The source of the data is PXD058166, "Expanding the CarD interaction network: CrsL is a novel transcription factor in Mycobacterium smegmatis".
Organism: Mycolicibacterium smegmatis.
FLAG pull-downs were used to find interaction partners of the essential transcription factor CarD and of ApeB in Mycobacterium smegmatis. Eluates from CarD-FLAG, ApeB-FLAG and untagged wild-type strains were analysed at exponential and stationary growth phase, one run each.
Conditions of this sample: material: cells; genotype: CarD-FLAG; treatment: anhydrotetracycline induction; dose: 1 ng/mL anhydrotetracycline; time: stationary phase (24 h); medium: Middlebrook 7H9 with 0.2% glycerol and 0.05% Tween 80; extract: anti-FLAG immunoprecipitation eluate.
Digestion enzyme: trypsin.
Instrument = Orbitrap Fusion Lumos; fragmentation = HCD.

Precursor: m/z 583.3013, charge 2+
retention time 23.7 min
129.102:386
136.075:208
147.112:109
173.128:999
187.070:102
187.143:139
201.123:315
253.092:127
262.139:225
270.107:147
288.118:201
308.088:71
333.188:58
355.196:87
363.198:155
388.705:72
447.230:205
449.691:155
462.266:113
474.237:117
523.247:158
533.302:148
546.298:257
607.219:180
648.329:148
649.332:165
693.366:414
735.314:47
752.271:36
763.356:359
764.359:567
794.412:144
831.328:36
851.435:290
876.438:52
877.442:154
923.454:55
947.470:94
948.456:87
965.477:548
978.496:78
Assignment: SINGTFVNGTR 99%
Elemental formula: C49H80N16O17
Calculated monoisotopic mass: 1164.5887 Da
Mass error: -0.6 ppm
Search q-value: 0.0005
Identified fragments: 173.128 (a2); 201.123 (b2); 333.188 (y3); 388.705 (y7-H2O^2+); 447.230 (y4); 474.237 (y9-H2O^2+); 546.298 (y5); 693.366 (y6); 794.412 (y7); 851.435 (y8); 947.470 (y9-H2O); 948.456 (y9-NH3); 965.477 (y9)
Probable second peptide in the scan: ADTLDDAVTSR (2+), giving 187.070 (b2); 288.118 (b3); 363.198 (y3); 462.266 (y4); 533.302 (y5); 648.329 (y6); 763.356 (y7); 876.438 (y8)